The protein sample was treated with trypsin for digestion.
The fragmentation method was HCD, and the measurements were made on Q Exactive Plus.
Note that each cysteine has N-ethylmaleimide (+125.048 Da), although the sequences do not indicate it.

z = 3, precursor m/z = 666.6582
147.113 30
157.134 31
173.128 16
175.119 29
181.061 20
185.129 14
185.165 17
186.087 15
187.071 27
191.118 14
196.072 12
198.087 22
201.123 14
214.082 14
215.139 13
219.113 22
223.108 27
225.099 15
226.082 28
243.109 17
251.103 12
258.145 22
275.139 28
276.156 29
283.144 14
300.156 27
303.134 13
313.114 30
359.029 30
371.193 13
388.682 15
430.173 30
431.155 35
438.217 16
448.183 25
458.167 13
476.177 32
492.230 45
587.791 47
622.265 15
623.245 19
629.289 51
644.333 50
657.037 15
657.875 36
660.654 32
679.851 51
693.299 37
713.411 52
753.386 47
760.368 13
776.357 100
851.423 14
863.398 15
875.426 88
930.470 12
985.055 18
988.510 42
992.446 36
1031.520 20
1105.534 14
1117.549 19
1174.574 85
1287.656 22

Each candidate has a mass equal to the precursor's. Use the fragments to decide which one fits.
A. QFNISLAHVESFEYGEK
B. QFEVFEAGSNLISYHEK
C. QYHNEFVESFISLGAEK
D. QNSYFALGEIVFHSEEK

Choice D (QNSYFALGEIVFHSEEK). Matching b and y ions: 2 for A, 2 for B, 2 for C and 17 for D.

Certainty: secure
Fragment assignments:
y6: 776.357
y7: 875.426
y10: 1174.574
y5: 629.289
y12(2+): 679.851
y11(2+): 644.333
y10(2+): 587.791
y13(2+): 753.386
y4: 492.230
y8: 988.510
b6-H2O: 693.299
b9-H2O: 992.446
b4-NH3: 476.177
precursor-H2O(3+): 660.654
internal AL-CO: 157.134
b3-NH3: 313.114
y1: 147.113
y2: 276.156
b2-NH3: 226.082
internal SY-CO: 223.108
internal LGE: 300.156
internal GE: 187.071
y11: 1287.656
internal FA: 219.113
y2-H2O: 258.145
b5-NH3: 623.245
y9: 1117.549
b2: 243.109
y7(2+): 438.217
b5-H2O: 622.265
b2-H2O: 225.099
b8-H2O: 863.398
y6(2+): 388.682
b10-H2O: 1105.534
internal AL: 185.129
internal FA-CO: 191.118
internal ALGE: 371.193
internal SY: 251.103